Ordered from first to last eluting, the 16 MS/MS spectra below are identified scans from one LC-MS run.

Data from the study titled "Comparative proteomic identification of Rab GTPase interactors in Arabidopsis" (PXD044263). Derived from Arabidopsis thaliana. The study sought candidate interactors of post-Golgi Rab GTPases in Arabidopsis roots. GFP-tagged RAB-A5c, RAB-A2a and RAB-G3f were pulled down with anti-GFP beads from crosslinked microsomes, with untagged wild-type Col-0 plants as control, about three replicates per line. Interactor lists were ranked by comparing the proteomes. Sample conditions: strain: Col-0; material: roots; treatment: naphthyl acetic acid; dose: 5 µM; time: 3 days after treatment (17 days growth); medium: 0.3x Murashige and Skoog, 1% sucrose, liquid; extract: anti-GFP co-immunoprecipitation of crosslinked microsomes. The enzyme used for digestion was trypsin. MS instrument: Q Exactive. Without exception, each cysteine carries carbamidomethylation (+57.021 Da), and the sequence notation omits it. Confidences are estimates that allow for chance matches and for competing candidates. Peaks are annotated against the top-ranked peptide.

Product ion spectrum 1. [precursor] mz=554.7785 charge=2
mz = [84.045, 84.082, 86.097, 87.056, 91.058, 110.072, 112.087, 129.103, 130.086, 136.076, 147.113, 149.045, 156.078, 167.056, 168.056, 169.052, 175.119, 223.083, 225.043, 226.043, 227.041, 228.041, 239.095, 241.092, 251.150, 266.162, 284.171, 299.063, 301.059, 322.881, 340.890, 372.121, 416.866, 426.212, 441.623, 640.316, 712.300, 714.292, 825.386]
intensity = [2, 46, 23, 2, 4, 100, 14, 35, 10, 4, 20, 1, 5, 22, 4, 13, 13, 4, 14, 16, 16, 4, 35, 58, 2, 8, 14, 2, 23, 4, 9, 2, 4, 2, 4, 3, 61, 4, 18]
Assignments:
y1	147.113
y2	284.171
b4	426.212
b7	712.300
b8	825.386
y1-18	129.103
y1-17	130.086
y2-18	266.162
immonium K-17	84.082
immonium L/I	86.097
immonium N	87.056
immonium H	110.072
immonium R-17	112.087
Candidate: RGPDGNDIHK, probability 90%
Protein's organism: Arabidopsis thaliana
Measured neutral mass: 1107.542 Da

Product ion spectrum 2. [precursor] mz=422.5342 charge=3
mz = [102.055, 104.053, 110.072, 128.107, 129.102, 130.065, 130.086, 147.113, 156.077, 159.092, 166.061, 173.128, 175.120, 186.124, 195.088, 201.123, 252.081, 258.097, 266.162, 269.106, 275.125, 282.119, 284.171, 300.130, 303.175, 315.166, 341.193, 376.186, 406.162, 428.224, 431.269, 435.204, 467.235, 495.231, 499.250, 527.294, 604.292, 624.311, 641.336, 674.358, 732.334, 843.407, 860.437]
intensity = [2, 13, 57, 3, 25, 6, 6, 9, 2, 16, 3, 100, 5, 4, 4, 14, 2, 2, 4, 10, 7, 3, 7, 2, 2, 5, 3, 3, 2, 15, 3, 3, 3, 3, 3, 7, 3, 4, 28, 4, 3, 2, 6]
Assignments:
y1	147.113
y3	431.269
y5	674.358
y6	860.437
y7^2	499.250
b2	269.106
b3	406.162
y1-18	129.102
y1-17	130.086
y6-17	843.407
immonium E	102.055
immonium M	104.053
immonium H	110.072
immonium W	159.092
Candidate: MHHWNEQRK, probability 90%
Measured neutral mass: 1264.581 Da

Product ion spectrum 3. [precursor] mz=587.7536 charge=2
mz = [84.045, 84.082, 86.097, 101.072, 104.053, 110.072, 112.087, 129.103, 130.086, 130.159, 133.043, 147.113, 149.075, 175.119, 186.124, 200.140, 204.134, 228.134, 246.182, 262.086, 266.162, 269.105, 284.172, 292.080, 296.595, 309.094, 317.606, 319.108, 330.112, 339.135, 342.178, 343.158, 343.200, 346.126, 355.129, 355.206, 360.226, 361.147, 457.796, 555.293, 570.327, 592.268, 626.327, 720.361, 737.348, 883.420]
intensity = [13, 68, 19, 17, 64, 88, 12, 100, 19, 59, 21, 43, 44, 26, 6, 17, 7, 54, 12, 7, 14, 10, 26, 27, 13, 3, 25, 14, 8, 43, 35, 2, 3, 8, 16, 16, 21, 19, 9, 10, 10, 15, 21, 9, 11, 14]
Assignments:
y1	147.113
y2	284.172
y3	355.206
y5	555.293
y6	626.327
y8	883.420
b2	292.080
y1-18	129.103
y1-17	130.086
y2-18	266.162
y7-17	737.348
immonium E-18	84.045
immonium K-17	84.082
immonium Q	101.072
immonium M	104.053
immonium H	110.072
immonium C(cam)	133.043
Candidate: MCEQAAEAHK, probability 99%
Measured neutral mass: 1173.493 Da

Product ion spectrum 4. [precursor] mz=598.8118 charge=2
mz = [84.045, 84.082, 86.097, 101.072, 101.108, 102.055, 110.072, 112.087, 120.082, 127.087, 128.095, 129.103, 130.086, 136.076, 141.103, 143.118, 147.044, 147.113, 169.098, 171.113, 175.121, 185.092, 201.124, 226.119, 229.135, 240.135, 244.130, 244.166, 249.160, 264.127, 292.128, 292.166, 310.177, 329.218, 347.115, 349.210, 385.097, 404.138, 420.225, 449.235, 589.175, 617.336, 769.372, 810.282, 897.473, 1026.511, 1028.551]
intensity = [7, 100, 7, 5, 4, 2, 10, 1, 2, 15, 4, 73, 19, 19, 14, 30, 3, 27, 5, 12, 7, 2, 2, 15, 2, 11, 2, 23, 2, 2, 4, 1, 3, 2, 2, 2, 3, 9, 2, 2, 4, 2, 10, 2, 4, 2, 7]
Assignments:
y1	147.113
y3	349.210
y6	769.372
y7	897.473
y7^2	449.235
y8	1026.511
b2	171.113
y1-18	129.103
y1-17	130.086
a2	143.118
internal KYQ	420.225
immonium E-18	84.045
immonium K-17	84.082
immonium Q	101.072
immonium K	101.108
immonium E	102.055
immonium Y	136.076
Candidate: AVEKYQETTK, probability 99%
Measured neutral mass: 1195.609 Da

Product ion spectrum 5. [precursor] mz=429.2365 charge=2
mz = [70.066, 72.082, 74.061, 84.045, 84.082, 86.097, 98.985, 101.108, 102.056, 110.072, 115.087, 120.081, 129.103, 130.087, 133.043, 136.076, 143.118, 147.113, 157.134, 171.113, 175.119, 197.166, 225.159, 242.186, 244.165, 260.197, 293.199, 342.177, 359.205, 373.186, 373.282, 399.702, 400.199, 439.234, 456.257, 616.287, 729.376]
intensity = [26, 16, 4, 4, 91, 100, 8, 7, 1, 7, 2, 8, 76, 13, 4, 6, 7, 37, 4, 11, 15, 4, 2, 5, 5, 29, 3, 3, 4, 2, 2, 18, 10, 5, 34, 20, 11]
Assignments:
y1	175.119
y3	359.205
y4	456.257
y5	616.287
y6	729.376
b2	242.186
b6^2	342.177
y4-17	439.234
b2-17	225.159
a1	101.108
immonium P	70.066
immonium K-17	84.082
immonium L/I	86.097
immonium C(cam)	133.043
Candidate: KLCPPSR, probability 99%
Measured neutral mass: 856.458 Da

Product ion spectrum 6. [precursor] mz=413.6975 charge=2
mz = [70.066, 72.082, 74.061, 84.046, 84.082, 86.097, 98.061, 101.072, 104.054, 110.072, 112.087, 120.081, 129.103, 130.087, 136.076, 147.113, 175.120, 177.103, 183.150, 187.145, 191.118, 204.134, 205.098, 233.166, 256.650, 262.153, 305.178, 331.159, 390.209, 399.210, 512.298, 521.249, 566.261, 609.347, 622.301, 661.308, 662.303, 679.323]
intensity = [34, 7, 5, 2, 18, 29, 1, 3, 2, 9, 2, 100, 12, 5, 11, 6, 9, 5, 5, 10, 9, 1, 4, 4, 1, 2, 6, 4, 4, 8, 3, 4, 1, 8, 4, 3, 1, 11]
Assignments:
y1	175.120
y3	390.209
y4	521.249
y5	622.301
y6	679.323
b2	205.098
y6-18	661.308
y6-18^2	331.159
a2	177.103
immonium T	74.061
immonium M	104.054
immonium R-17	112.087
immonium F	120.081
Candidate: FGTMNTR, probability 99%
Measured neutral mass: 825.380 Da

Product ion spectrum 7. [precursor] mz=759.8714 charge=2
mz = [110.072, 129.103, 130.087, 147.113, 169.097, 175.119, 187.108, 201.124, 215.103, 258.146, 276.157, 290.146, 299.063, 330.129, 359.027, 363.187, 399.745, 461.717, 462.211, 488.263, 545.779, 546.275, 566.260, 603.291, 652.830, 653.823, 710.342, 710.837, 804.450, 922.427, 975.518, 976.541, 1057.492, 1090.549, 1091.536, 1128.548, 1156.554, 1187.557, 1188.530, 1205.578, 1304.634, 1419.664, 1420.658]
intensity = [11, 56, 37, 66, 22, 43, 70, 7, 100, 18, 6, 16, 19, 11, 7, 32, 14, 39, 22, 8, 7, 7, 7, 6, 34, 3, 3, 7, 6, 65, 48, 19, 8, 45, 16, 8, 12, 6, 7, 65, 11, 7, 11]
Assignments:
y1	147.113
y2	276.157
y3	363.187
y7	804.450
y9	975.518
y9^2	488.263
y10	1090.549
y10^2	545.779
y11	1205.578
y11^2	603.291
y12	1304.634
y12^2	652.830
y13	1419.664
y13^2	710.342
b2	215.103
b10	1057.492
b11	1156.554
y1-18	129.103
y1-17	130.087
y2-18	258.146
y11-18	1187.557
y11-17	1188.530
a2	187.108
internal DVD	330.129
y10^2 isotope	546.275
y13 isotope	1420.658
Candidate: VDVDDGNSRVVSEK, probability 99%
Protein's organism: Arabidopsis thaliana
Measured neutral mass: 1517.728 Da

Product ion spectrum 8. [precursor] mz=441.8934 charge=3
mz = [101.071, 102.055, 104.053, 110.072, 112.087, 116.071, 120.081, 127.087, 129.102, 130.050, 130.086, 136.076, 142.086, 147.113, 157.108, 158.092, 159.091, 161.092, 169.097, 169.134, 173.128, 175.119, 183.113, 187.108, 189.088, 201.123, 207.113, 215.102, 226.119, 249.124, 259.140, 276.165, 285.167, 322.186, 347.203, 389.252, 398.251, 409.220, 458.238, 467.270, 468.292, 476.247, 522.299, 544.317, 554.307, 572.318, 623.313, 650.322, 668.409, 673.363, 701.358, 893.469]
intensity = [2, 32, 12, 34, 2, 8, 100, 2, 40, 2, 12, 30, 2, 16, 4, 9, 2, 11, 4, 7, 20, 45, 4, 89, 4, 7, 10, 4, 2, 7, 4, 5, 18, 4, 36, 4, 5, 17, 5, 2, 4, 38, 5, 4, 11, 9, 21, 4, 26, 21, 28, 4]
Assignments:
y1	175.119
y2	276.165
y3	347.203
y4	476.247
y5	623.313
b2	285.167
b3	398.251
b5	572.318
b6	701.358
y1-18	157.108
y1-17	158.092
y2-17	259.140
y4-18	458.238
b4-18	467.270
b5-18	554.307
a5	544.317
a6	673.363
internal LS-28	173.128
internal LS-18	183.113
internal LS	201.123
immonium Q	101.071
immonium E	102.055
immonium R-17	112.087
immonium F	120.081
Candidate: RQLSSEFEATR, probability 99%
Measured neutral mass: 1322.658 Da

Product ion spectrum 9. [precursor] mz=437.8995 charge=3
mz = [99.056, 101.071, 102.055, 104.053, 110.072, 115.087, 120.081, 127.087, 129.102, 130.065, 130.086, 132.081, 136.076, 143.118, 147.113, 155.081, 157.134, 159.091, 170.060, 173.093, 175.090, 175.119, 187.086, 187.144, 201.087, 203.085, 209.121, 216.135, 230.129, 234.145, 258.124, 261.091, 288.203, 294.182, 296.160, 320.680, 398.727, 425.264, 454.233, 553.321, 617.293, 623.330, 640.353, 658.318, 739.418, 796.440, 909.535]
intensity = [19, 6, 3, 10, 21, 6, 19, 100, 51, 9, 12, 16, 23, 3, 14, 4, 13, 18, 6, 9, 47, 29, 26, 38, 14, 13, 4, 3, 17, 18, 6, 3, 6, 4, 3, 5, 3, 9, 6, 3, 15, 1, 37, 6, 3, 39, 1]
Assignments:
y1	175.119
y2	288.203
y3	425.264
y4	553.321
y5	640.353
y5^2	320.680
y6	739.418
y7	796.440
y7^2	398.727
y8	909.535
b2	203.085
y5-17	623.330
a2	175.090
immonium Q	101.071
immonium E	102.055
immonium M	104.053
immonium H	110.072
Candidate: AMEALGVSQHIR, probability 99%
Measured neutral mass: 1310.677 Da

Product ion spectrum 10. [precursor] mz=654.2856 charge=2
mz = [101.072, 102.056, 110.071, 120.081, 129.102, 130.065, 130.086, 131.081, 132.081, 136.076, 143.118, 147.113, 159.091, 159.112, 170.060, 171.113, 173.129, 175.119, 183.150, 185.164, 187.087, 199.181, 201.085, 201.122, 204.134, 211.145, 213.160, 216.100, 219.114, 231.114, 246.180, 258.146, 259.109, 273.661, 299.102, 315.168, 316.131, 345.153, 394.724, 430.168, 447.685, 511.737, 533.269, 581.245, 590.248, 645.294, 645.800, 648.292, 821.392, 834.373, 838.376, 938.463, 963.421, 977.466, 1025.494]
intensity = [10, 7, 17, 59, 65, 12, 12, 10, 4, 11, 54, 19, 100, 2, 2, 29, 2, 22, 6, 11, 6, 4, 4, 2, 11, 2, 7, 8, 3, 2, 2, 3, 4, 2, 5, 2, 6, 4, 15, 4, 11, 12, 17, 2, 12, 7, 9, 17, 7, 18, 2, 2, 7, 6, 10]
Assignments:
y1	147.113
y2	204.134
y6	533.269
y7	648.292
y8	834.373
y9	963.421
b3	345.153
y1-18	129.102
y1-17	130.086
y3-17	315.168
a2	131.081
immonium Q	101.072
immonium E	102.056
immonium W	159.091
Candidate: SAWEWDGGSQGK, probability 99%
Measured neutral mass: 1306.557 Da

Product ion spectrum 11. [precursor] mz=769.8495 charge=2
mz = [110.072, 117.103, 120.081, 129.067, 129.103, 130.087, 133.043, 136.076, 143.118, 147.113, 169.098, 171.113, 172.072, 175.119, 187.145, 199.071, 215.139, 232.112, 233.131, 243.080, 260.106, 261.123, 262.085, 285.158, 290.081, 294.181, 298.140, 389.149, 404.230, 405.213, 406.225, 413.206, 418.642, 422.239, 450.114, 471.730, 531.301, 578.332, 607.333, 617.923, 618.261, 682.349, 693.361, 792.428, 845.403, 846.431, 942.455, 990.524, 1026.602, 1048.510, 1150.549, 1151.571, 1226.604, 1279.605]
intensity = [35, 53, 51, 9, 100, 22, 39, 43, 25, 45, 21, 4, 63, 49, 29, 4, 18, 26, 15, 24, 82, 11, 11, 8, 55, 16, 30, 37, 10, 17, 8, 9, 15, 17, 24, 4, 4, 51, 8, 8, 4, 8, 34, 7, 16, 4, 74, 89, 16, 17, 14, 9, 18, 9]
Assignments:
y1	147.113
y2	294.181
y3	422.239
y5	578.332
y6	693.361
y7	792.428
y9	990.524
y10	1150.549
y11	1279.605
b2	260.106
b3	389.149
y1-18	129.103
y1-17	130.087
y3-18	404.230
y3-17	405.213
a2	232.112
internal GVQ	285.158
internal PTVD	413.206
internal CEC	450.114
immonium F	120.081
immonium C(cam)	133.043
Candidate: VCECPTVDGVQFK, probability 99%
Measured neutral mass: 1537.684 Da

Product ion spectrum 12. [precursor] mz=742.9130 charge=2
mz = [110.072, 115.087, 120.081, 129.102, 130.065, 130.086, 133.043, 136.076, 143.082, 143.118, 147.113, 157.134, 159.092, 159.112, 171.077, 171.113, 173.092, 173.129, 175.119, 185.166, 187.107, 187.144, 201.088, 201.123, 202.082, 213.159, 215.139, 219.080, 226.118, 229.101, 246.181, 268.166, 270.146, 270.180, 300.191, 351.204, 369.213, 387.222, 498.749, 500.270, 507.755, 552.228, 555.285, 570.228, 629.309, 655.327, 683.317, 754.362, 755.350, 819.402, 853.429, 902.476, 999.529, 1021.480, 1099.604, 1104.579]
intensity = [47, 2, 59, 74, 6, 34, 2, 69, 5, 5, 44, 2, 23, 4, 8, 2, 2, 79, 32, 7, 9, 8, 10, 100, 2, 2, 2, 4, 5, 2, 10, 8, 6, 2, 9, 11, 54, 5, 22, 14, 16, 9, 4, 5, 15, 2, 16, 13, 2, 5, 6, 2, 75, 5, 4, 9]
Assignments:
y1	147.113
y2	246.181
y9	902.476
y10	999.529
y10^2	500.270
b2	201.123
b3	300.191
b4	387.222
y1-18	129.102
y1-17	130.086
b4-18	369.213
a2	173.129
internal AV-28	143.118
internal VS-28	159.112
internal AV	171.113
internal VS	187.107
immonium C(cam)	133.043
Candidate: TVVSVPCGPSALAVK, probability 99%
Measured neutral mass: 1483.811 Da

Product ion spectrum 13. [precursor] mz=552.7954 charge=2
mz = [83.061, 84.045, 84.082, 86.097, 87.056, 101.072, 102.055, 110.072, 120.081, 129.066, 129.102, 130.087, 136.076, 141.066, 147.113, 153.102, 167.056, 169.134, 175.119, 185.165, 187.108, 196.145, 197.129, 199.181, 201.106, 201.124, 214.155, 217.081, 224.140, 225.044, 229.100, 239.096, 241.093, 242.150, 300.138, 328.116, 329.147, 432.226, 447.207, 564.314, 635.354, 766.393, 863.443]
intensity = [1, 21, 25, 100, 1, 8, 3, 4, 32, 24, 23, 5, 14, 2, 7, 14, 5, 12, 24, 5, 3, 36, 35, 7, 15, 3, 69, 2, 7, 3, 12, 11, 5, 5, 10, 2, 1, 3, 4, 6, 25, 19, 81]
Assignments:
y1	175.119
y4	564.314
y5	635.354
y6	766.393
y7	863.443
y7^2	432.226
b2	242.150
b2-18	224.140
a1	101.072
a2	214.155
internal PM-28	201.106
internal PM	229.100
internal PMA	300.138
internal PMAF	447.207
immonium E-18	84.045
immonium L/I	86.097
immonium E	102.055
immonium F	120.081
Candidate: QIPMAFLER, probability 99%
Measured neutral mass: 1103.576 Da

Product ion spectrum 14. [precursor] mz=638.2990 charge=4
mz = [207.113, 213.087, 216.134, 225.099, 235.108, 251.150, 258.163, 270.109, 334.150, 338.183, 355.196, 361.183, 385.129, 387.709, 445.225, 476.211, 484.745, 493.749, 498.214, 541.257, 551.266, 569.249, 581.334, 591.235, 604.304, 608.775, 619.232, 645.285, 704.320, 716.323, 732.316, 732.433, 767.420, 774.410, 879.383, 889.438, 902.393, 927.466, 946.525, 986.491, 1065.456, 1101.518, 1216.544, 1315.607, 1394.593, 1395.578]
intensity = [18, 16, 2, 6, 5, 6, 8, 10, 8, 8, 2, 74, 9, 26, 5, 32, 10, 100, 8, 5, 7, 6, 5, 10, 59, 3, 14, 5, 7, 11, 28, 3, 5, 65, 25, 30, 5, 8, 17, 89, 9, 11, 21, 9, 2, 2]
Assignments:
y3	361.183
y4	476.211
y5	604.304
y7	774.410
y7^2	387.709
y8	889.438
y8^2	445.225
y9	986.491
y9^2	493.749
y10	1101.518
y10^2	551.266
y11	1216.544
y11^2	608.775
y12	1315.607
y9-18^2	484.745
b12-18^2	716.323
internal YA-28	207.113
internal DP	213.087
internal SH	225.099
internal YA	235.108
internal HL	251.150
internal PDG	270.109
internal SHL	338.183
internal CSH	385.129
internal CSHL	498.214
Candidate: AVYACSHLFWVDDPDGIKDGER, probability 90%
Measured neutral mass: 2549.167 Da

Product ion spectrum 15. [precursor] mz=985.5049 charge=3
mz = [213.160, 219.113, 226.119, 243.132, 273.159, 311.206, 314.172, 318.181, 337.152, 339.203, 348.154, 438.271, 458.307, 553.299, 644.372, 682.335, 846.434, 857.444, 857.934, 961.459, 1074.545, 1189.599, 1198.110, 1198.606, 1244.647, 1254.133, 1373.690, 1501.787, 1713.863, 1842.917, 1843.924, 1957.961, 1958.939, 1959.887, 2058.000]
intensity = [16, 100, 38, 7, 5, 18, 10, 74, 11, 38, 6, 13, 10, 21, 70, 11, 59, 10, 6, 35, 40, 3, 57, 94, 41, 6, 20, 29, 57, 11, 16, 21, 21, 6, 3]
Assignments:
y4	458.307
y6	644.372
y8	846.434
y9	961.459
y10	1074.545
y12	1244.647
y13	1373.690
y14	1501.787
y16	1713.863
y16^2	857.444
y17	1842.917
y23^2	1198.110
b2	219.113
b3	318.181
y6-17^2	314.172
y23-17^2	1189.599
internal VL	213.160
internal PGA	226.119
internal LE	243.132
internal PGAL	339.203
internal PGALV	438.271
internal PGALVD	553.299
y23^2 isotope	1198.606
y17 isotope	1843.924
Candidate: AFVLEPGALVDEPDKEGIIDSDGEVLAR, probability 99%
Measured neutral mass: 2953.493 Da

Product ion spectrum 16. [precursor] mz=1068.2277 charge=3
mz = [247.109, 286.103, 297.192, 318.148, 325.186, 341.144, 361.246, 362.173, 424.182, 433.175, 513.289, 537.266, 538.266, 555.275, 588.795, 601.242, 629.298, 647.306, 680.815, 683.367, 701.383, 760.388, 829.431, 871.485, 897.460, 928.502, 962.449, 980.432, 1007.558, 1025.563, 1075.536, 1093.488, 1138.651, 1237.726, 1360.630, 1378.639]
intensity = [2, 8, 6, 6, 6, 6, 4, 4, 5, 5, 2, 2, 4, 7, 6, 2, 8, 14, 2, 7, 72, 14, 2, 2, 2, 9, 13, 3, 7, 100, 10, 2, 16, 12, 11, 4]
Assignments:
y3	361.246
y7	701.383
y9	871.485
y10	928.502
y11	1025.563
y11^2	513.289
y12	1138.651
y13	1237.726
b2	247.109
b3	318.148
b4	433.175
b6	647.306
b7	760.388
b9	962.449
b10	1075.536
b13	1378.639
y7-18	683.367
y11-18	1007.558
b6-18	629.298
b13-18	1360.630
internal LPGG	325.186
internal PGGE	341.144
internal VFD	362.173
internal PGGETL	555.275
Candidate: M[Oxidation]VADTLLSDITDSVFDLIVLPGGLPGGETLK, probability 99%
Protein's organism: Arabidopsis thaliana
Measured neutral mass: 3201.661 Da